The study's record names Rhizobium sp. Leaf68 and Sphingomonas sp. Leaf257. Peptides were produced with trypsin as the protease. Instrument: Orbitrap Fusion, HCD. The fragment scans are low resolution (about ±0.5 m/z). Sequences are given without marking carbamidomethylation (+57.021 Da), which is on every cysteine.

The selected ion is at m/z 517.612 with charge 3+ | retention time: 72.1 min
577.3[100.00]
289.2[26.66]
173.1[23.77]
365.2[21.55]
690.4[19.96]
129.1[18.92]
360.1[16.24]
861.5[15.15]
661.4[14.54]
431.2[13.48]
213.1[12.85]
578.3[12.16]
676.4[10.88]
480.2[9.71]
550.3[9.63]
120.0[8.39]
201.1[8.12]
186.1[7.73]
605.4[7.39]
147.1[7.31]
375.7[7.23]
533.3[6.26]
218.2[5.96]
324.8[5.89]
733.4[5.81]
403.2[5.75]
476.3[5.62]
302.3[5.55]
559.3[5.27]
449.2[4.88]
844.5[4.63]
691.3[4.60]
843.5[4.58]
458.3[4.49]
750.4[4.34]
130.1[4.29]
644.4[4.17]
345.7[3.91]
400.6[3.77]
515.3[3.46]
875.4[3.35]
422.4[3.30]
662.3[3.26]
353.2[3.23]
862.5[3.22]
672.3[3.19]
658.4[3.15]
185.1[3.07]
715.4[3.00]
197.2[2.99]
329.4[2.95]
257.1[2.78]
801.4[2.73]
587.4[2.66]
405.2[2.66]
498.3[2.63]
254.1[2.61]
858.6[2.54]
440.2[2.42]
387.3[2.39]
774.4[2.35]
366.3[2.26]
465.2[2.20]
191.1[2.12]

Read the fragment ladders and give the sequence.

For precursor m/z 517.612 and charge 3+: neutral mass 1549.814 Da.

The y series goes from the C-terminus, and its starting value is water plus a proton (19.018):
y1 147.1: +128.1 = K/Q
y2 218.2: +71.1 = A
y3 365.2: +147.0 = F
y4 480.2: +115.0 = D
y5 577.3: +97.1 = P
y6 690.4: +113.1 = L/I
y8 875.4: +185.0 = a gap that could be A + N, or G + K/Q
Remaining mass between the last y ion and MH+: 675.4 = a gap that this step does not resolve

b series from the N-terminal end, starting value H+ (1.007):
b2 201.1: +200.1 = a gap that could be A + E, or L/I + S, or T + V
b4 458.3: +257.2 = a gap that could be A + W, or C(+57.02) + P, or E + K/Q, or R + T
b5 605.4: +147.1 = F
b6 676.4: +71.0 = A
b7 733.4: +57.0 = G
b8 861.5: +128.1 = K/Q

From these steps alone: [200.1 Da][257.2 Da]FAG(K/Q)LPDFA(K/Q). Leu and Ile weigh the same, so both are written L.

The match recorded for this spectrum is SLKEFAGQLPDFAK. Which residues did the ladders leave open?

SL accounts for the 200.1 gap (calc. 200.116).
KE accounts for the 257.2 gap (calc. 257.138).
Total: 1549.814 Da calculated, 1549.814 Da from the precursor.

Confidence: secure, 99%
Fragment assignments:
ion	m/z
y(5)	577.3
y(5)^2	289.2
a(2)	173.1
y(3)	365.2
y(6)	690.4
y(1)-18	129.1
b(8)	861.5
b(8)^2	431.2
y(5)+i	578.3
b(6)	676.4
y(4)	480.2
F immonium	120.0
b(2)	201.1
b(5)	605.4
y(1)	147.1
y(2)	218.2
b(7)	733.4
y(5)-18	559.3
y(6)+i	691.3
b(8)-18	843.5
b(4)	458.3
y(8)	875.4
b(8)+i	862.5
b(7)-18	715.4
b(5)-18	587.4
y(3)+i	366.3